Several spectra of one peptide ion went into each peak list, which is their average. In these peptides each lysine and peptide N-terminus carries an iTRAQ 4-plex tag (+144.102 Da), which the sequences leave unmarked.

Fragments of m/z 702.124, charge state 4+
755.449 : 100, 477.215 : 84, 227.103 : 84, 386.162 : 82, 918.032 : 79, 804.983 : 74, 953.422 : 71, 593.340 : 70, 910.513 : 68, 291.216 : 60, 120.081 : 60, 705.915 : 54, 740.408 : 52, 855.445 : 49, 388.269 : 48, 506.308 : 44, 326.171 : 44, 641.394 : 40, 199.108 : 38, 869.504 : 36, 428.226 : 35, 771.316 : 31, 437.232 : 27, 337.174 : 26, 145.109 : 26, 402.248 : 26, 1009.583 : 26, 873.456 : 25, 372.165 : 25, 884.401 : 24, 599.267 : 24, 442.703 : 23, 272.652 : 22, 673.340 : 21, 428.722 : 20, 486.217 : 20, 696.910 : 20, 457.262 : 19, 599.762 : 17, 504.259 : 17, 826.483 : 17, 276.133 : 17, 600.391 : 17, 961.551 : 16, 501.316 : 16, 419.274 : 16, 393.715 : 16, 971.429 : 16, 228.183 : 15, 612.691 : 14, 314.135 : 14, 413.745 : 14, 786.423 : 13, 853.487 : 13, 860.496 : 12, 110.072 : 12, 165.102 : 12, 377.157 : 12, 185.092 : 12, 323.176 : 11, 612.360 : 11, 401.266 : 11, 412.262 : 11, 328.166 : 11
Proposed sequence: RSS[Phospho]SELSPEVVEKVGLFSSQK
Confidence in the match: 45%
Could also be: RSSS[Phospho]ELSPEVVEKVGLFSSQK 25%; RS[Phospho]SSELSPEVVEKVGLFSSQK 25%
Protein match: Serine/arginine repetitive matrix protein 2 (Srrm2, Q8BTI8) | Protein positions: 1337-1357
Ions assigned (best match): 120.081 is immonium F; 145.109 is cleaved tag; 185.092 is int. SP; 199.108 is int. PE-CO; 227.103 is int. PE; 272.652 is b4-H3PO4^2; 291.216 is y1; 314.135 is int. SPE; 326.171 is int. PEV; 337.174 is b5-H3PO4^2; 377.157 is b5-H2O^2; 386.162 is b5^2; 393.715 is b6-H3PO4^2; 401.266 is y2-H2O; 402.248 is y2-NH3; 419.274 is y2; 437.232 is b7-H3PO4^2; 442.703 is b6^2; 457.262 is b3-H3PO4; 477.215 is b7-H2O^2; 486.217 is b7^2; 501.316 is int. VEK; 506.308 is y3; 593.340 is y4; 599.267 is b9^2; 599.762 is b9^2 isotope; 600.391 is int. VVEK; 612.360 is y14^3; 612.691 is y14^3 isotope; 641.394 is y9^2; 673.340 is b5-H3PO4; 696.910 is y10-H2O^2; 705.915 is y10^2; 740.408 is y5; 755.449 is y11^2; 771.316 is b5; 786.423 is b6-H3PO4; 804.983 is y12^2; 826.483 is int. PEVVEK; 853.487 is y6; 860.496 is y13-H2O^2; 869.504 is y13^2; 873.456 is b7-H3PO4; 884.401 is b6; 910.513 is y7; 918.032 is y14^2; 953.422 is b7-H2O; 961.551 is y15^2; 971.429 is b7; 1009.583 is y8

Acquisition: Sample source (organism): Mus musculus. Fragmentation was carried out by HCD.